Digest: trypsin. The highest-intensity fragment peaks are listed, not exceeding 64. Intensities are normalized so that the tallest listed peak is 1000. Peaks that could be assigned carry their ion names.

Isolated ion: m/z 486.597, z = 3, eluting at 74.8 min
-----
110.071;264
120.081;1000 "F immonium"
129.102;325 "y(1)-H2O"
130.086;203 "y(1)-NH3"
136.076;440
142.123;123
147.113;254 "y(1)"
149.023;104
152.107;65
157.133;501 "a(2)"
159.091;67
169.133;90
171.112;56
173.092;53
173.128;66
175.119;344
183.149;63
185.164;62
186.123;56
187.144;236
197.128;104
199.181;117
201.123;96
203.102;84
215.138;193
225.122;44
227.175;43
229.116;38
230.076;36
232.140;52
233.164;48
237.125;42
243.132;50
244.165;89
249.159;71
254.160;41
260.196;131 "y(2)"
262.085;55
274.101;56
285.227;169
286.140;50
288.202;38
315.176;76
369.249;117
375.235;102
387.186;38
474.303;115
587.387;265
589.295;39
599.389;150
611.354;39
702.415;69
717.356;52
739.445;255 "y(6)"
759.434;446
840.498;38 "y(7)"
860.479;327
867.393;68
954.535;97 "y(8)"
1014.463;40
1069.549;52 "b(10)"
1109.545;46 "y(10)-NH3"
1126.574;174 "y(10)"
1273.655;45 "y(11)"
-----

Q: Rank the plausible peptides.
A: ALFGDNTPRPELK, 99%

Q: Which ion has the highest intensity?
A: m/z 120.081 is due to F immonium, that is, the immonium ion of phenylalanine.

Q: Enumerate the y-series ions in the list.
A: y1, y2, y6, y7, y8, y10 and y11.

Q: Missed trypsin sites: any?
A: It has none.